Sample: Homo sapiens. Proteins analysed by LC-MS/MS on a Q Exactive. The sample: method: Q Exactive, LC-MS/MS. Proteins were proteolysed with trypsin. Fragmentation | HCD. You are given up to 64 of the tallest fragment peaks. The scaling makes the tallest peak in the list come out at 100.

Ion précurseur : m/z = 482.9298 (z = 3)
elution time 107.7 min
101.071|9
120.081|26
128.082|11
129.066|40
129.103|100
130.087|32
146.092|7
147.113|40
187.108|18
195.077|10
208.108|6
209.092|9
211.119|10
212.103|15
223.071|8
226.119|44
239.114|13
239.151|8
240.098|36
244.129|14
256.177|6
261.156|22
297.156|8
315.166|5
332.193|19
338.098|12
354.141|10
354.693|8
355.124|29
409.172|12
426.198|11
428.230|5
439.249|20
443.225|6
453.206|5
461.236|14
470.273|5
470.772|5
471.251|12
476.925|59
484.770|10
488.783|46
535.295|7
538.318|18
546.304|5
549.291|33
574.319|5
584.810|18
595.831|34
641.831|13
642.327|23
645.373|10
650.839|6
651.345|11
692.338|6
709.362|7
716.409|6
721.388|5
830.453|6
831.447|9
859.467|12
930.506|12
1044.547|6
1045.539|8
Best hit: QQDVVRFLEANK, 99%
Modifications: none; Chemical formula: C63H103N19O20; Backbone bonds with an ion: 10 of 11; Protein: SH3 domain-binding glutamic acid-rich-like protein 2 (SH3BGRL2, Q9UJC5); Protein positions: 20-31; Measured neutral mass: 1445.768 Da
Ion assignments:
147.113: y1 +K
261.156: y2 +N
332.193: y3 +A
461.236: y4 +E
574.319: y5 +L
721.388: y6 +F
439.249: y7++ +R
488.783: y8++ +V
538.318: y9++ +V
595.831: y10++ +D
650.839: b11++
129.103: y1-H2O
130.087: y1-NH3
244.129: y2-NH3
315.166: y3-NH3
443.225: y4-H2O
651.345: y11-NH3++
239.114: b2-H2O
240.098: b2-NH3
354.141: b3-H2O
355.124: b3-NH3
453.206: b4-H2O
709.362: b6-NH3
354.693: b6-H2O++
428.230: b7-H2O++
484.770: b8-H2O++
549.291: b9-H2O++
584.810: b10-H2O++
641.831: b11-H2O++
642.327: b11-NH3++
101.071: a1
476.925: p-H2O+++
256.177: int(VR)
470.273: int(DVVR)
546.304: int(RFLE)
120.081: F immonium